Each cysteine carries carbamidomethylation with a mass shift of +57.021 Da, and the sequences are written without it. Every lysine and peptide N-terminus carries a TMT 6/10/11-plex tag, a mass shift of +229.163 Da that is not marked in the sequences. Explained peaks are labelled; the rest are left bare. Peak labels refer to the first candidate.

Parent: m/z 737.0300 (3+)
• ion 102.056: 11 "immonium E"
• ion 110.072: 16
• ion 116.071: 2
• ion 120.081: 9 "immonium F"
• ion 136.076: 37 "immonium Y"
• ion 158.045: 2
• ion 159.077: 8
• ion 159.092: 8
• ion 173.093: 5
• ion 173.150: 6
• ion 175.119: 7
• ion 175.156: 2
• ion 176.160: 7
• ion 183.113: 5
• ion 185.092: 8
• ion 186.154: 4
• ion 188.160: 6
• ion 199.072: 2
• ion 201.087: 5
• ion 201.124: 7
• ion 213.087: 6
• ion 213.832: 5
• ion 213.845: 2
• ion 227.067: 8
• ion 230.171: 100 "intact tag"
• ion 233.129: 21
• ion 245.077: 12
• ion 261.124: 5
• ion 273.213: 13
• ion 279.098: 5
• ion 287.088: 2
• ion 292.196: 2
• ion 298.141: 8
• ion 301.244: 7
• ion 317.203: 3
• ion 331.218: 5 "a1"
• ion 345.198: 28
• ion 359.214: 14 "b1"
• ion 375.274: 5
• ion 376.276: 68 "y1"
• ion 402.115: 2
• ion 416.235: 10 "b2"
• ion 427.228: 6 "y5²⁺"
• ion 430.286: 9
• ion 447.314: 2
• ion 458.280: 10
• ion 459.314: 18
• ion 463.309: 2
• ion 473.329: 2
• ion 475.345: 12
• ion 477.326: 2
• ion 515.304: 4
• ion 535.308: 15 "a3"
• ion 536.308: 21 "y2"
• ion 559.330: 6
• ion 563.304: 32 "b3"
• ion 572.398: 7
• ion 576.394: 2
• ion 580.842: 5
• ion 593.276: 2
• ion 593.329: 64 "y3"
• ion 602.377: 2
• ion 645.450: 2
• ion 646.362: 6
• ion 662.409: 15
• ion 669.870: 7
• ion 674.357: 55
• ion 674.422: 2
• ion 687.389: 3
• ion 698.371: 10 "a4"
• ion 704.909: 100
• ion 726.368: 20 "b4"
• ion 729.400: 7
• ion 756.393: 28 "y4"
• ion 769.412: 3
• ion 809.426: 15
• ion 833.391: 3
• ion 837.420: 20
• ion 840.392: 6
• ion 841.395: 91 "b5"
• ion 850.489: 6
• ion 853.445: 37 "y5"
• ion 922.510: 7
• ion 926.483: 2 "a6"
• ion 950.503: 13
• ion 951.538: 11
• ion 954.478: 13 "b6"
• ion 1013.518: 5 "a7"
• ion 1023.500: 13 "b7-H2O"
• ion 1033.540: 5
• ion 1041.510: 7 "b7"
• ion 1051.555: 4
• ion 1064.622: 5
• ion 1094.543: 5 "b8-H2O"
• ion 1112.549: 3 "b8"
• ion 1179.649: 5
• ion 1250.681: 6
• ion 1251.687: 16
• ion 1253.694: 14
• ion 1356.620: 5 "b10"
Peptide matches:
- EGFYDLSAEDPYGCK [fairly high, 90%]
Calculated monoisotopic mass: 2208.0451 Da
Precursor mass error: +10.4 ppm
Bonds covered: 13 of 14
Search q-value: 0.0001
Order not fixed by the main ion series: E9-D10

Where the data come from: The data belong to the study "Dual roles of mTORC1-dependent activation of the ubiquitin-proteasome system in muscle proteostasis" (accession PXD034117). Taxon: Mus musculus. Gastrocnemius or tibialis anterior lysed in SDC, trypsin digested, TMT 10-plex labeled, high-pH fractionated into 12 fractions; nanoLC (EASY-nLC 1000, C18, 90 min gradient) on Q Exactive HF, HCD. Recorded for this sample: material: skeletal muscle. Proteins were digested with trypsin. For these measurements the instrument was Q Exactive HF.